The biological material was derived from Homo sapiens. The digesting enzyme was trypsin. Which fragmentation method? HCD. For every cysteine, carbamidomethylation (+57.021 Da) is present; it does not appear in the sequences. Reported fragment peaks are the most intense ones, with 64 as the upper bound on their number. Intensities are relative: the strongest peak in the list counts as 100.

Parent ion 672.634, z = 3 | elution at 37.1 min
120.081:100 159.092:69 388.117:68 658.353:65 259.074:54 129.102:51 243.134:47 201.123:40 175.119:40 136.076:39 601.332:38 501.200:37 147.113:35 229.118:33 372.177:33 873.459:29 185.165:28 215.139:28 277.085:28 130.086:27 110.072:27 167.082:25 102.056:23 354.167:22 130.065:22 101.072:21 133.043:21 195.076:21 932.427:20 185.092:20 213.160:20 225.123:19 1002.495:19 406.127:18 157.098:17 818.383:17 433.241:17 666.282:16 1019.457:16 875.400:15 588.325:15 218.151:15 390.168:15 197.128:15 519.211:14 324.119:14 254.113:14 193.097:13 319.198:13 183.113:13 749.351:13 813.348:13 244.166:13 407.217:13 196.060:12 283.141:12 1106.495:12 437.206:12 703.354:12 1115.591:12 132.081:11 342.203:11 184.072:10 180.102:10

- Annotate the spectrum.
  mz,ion
147.113,y1+ +K
218.151,y2+ +A
319.198,y3+ +T
433.241,y4+ +N
601.332,y6+ +PA
658.353,y7+ +G
818.383,y8+ +C
875.400,y9+ +G
932.427,y10+ +G
1019.457,y11+ +S
1106.495,y12+ +S
749.351,y15++ +FFP
277.085,b2+ +EM[Oxidation]
406.127,b3+ +E
519.211,b4+ +L
666.282,b5+ +F
813.348,b6+ +F
129.102,y1-H2O+
130.086,y1-NH3+
201.123,y2-NH3+
259.074,b2-H2O+
388.117,b3-H2O+
501.200,b4-H2O+
102.056,a1+
157.098,int PS-CO
167.082,int PS-H2O
185.092,int PS
215.139,int EL-CO
225.123,int EL-H2O
243.134,int EL
283.141,int PAN
390.168,int M[Oxidation]EL
120.081,immonium F
133.043,immonium C(cam)

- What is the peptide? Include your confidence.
  EM[Oxidation]ELFFPSSGGCGPANTAK
Estimated probability: 99%

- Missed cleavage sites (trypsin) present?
  None.

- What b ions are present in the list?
  b2, b3, b4, b5 and b6.

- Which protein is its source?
  Nucleoside diphosphate kinase homolog 7 (NME7, Q9Y5B8), residues 217 to 235.